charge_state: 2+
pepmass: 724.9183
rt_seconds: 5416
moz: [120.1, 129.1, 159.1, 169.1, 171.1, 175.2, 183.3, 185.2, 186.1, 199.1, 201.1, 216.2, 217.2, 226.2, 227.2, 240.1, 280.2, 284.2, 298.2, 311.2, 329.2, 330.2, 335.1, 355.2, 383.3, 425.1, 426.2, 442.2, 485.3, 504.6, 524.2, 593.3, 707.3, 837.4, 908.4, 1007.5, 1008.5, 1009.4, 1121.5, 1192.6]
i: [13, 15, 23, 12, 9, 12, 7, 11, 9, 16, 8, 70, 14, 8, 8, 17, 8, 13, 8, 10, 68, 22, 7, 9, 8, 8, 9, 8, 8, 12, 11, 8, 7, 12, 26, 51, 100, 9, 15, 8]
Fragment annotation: 120.1 [immonium F] | 175.2 [y1] | 199.1 [b2-NH3] | 216.2 [b2] | 311.2 [b3-H2O] | 329.2 [b3] | 383.3 [y3-H2O] | 425.1 [b4-NH3] | 442.2 [b4] | 504.6 [y8 2+] | 1007.5 [y8]
Peptide candidates:
1. SQLIPQFSFIIR, probable, 90%
Formula: C69H109N17O17
Mass error: +2.3 ppm
Bond coverage: 4 of 11
Neutral mass: 1447.822 Da

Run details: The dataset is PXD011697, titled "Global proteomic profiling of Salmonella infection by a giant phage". The sample analysed here came from Salmonella phage SPN3US. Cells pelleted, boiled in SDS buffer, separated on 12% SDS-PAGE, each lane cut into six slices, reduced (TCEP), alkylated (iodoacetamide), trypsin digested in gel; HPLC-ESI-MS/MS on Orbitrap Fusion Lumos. Experimental condition: material: cells; medium: M9CA medium with glucose. Proteins were digested with trypsin. The instrument was Orbitrap Fusion Lumos. Fragment m/z values are accurate only to about 0.5.